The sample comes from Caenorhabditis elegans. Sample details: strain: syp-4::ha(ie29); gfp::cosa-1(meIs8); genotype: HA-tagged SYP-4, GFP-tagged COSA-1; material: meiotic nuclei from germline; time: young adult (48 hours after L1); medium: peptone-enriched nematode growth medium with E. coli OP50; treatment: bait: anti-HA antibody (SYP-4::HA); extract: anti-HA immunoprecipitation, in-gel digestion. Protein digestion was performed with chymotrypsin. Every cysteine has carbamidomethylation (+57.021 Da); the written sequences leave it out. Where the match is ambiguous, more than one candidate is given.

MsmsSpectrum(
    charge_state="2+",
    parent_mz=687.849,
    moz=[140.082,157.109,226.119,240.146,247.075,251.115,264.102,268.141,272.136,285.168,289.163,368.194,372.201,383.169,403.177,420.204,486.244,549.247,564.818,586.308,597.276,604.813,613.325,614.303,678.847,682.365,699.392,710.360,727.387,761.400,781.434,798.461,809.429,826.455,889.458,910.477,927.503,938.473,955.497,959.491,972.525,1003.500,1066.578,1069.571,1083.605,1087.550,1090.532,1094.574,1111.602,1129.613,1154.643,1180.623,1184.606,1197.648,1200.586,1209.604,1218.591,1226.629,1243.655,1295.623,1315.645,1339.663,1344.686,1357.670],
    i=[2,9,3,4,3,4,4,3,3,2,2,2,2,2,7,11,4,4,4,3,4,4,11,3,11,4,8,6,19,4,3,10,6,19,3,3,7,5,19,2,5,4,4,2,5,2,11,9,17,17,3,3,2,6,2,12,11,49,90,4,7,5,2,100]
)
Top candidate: RQSNQLVERNM
Assignment confidence: 99%
PTMs: none | Explained intensity: 40% | Bond coverage: 10 of 10 | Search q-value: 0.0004 | Protein match: Synaptonemal complex protein 4 (syp-4, Q9N5K3) | Residues: 25-35 | Measured neutral mass: 1373.683 Da | Order not shown by the fragments: none
Peaks accounted for: 727.387: b6+, 955.497: b8+, 826.455: b7+, 1111.602: b9+, 420.204: y3+, 613.325: b10++, 1218.591: y10+, 1090.532: y9+, 678.847: parent-H2O++, 798.461: a7+, 1094.574: b9-NH3+, 699.392: a6+, 927.503: a8+, 403.177: y3-NH3+, 710.360: b6-NH3+, 809.429: b7-NH3+, 1083.605: a9+, 938.473: b8-NH3+, 597.276: b5-NH3+, 761.400: y6+, 264.102: y2+, 486.244: b4+, 604.813: b10-NH3++, 1003.500: y8+, 549.247: y4+, 268.141: b2-NH3+, 247.075: y2-NH3+, 614.303: b5+, 586.308: a5+, 889.458: y7+, 285.168: b2+, 1200.586: y10-H2O+, 372.201: b3+